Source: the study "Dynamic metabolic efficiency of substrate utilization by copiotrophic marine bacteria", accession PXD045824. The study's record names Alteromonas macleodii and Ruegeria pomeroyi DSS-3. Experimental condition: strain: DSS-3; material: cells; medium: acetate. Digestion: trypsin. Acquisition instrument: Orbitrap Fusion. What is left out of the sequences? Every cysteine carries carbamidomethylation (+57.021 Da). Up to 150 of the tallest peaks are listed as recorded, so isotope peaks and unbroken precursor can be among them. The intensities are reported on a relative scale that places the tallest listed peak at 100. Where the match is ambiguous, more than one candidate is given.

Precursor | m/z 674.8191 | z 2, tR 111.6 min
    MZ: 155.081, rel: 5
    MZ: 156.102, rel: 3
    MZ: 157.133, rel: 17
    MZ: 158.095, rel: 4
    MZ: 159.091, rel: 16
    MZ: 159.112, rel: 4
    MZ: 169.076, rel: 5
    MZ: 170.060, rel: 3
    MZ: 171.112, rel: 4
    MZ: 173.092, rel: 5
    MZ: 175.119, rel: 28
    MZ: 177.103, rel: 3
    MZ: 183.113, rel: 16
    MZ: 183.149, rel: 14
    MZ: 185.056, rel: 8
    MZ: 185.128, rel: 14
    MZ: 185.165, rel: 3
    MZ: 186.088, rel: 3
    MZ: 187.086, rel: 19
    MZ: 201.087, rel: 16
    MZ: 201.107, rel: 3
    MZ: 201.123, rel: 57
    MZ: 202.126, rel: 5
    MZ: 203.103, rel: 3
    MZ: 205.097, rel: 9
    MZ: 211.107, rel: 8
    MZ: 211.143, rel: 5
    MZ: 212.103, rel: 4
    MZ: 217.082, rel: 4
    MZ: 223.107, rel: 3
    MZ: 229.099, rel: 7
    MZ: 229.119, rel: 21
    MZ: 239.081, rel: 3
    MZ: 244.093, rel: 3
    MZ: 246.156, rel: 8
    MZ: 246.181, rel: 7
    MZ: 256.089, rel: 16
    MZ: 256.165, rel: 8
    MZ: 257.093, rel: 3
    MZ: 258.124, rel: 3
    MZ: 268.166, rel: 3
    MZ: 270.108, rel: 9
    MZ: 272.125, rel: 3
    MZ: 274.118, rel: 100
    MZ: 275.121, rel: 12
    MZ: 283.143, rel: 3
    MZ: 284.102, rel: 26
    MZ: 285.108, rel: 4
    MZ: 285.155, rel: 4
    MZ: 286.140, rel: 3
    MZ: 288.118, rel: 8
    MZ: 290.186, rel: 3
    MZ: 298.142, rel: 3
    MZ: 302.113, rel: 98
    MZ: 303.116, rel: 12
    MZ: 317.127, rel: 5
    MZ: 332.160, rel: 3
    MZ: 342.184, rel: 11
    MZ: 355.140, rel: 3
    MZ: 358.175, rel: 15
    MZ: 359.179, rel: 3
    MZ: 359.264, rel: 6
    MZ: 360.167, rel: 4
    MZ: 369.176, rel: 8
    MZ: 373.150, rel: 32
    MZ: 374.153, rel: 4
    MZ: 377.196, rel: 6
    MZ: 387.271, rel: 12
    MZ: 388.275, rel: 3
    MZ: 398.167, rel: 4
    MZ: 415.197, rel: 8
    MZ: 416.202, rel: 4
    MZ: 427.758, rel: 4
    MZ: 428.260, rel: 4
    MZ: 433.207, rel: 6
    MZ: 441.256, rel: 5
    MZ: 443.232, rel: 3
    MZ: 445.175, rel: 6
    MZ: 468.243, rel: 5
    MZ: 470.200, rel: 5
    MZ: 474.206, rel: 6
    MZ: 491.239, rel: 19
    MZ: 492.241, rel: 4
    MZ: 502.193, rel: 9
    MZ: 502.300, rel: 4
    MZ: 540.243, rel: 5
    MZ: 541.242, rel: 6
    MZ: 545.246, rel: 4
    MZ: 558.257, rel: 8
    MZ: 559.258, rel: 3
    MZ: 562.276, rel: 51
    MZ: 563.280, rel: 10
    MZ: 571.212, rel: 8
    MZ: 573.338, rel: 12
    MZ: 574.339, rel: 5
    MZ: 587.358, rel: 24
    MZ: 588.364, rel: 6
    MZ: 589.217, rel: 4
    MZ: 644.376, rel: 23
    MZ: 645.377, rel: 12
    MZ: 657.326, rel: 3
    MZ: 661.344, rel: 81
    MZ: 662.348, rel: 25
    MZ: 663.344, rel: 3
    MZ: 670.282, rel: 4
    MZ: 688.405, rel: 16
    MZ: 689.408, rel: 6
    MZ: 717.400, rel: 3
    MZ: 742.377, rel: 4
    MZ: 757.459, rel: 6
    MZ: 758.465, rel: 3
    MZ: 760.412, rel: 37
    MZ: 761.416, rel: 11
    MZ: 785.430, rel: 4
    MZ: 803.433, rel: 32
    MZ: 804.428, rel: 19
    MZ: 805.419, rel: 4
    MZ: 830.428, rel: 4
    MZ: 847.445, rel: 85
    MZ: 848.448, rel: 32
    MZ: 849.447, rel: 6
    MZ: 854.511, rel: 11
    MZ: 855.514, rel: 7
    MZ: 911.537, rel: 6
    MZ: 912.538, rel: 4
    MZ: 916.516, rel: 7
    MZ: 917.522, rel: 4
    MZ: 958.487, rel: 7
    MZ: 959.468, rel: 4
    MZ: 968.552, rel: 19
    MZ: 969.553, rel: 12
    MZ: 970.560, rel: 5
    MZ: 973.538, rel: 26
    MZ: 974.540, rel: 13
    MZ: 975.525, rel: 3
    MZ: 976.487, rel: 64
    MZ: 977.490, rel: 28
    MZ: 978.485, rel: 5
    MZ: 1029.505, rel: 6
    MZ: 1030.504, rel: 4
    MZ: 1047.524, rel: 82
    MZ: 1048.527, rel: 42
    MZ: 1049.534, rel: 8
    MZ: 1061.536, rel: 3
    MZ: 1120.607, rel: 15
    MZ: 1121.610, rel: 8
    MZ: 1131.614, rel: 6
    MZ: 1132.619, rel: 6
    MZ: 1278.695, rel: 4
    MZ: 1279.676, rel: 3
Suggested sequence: DWAESVVANMAR, very strong
PTMs: none; Chemical formula: C57H89N17O19S; Theoretical neutral mass: 1347.6241 Da; Protein: Ferric iron ABC transporter, periplasmic ferric iron-binding protein (SPO3287, Q5LNC5); Location: 193-204
Marked peaks: 158.095 (y1-NH3), 159.091 (imm(W)), 171.112 (int(VA)), 173.092 (int(AE-CO)), 175.119 (y1), 186.088 (int(AN)), 201.087 (int(AE)), 217.082 (int(ES)), 246.156 (y2), 258.124 (int(WA)), 270.108 (int(AES-H2O)), 274.118 (a2), 275.121 (a2 M+1), 284.102 (b2-H2O), 285.108 (b2-H2O M+1), 285.155 (int(VAN)), 288.118 (int(AES)), 302.113 (b2), 303.116 (b2 M+1), 317.127 (int(ANM)), 355.140 (b3-H2O), 360.167 (y3-NH3), 373.150 (b3), 374.153 (b3 M+1), 377.196 (y3), 491.239 (y4), 492.241 (y4 M+1), 502.193 (b4), 545.246 (y5-NH3), 562.276 (y5), 563.280 (y5 M+1), 571.212 (b5-H2O), 661.344 (y6), 662.348 (y6 M+1), 670.282 (b6-H2O), 760.412 (y7), 761.416 (y7 M+1), 847.445 (y8), 848.448 (y8 M+1), 849.447 (y8 M+2), 959.468 (y9-NH3), 976.487 (y9), 977.490 (y9 M+1), 1029.505 (y10-H2O), 1030.504 (y10-H2O M+1), 1047.524 (y10), 1048.527 (y10 M+1), 1049.534 (y10 M+2)
Apparently also in the isolation window: EVFGIDTPMLVK/2 at m/z 674.86, with 229.119 (b2), 246.181 (y2), 359.264 (y3), 433.207 (b4), 587.358 (y5), 688.405 (y6), 803.433 (y7), 916.516 (y8), 973.538 (y9), 1120.607 (y10)